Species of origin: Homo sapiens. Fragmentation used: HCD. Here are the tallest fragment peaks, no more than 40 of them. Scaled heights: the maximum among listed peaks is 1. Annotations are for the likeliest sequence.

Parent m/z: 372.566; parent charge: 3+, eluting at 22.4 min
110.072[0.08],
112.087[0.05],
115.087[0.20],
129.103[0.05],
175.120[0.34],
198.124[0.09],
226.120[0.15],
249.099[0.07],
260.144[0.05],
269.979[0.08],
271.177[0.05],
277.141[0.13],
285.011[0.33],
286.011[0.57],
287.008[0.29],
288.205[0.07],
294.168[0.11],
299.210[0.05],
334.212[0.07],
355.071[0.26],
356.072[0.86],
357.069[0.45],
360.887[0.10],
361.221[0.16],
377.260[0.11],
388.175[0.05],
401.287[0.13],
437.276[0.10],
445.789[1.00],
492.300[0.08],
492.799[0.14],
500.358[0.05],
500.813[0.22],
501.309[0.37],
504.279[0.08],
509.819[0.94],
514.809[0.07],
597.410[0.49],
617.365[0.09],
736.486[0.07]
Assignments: y1 (175.120), y2 (288.205), y3 (401.287), y4 (500.358), y5 (597.410), y5++ (299.210), y6++ (377.260), y7++ (445.789), y8++ (509.819), b2 (226.120), b4++ (260.144), y2-NH3 (271.177), y6-NH3 (736.486), y7-NH3++ (437.276), y8-NH3++ (501.309), a2 (198.124), HR internal (294.168), immonium H (110.072), immonium R-NH3 (112.087)
Leading candidate: PQHRPVILR (99%)
PTMs: none
Chemical formula: C50H86N18O11
Calculated mass: 1114.6723 Da
Bonds covered: 8 of 8
Protein: Fermitin family homolog 3 (FERMT3, Q86UX7)
Position in protein: 95-103
Precursor neutral mass: 1114.676 Da
Residues whose order the peaks leave open: none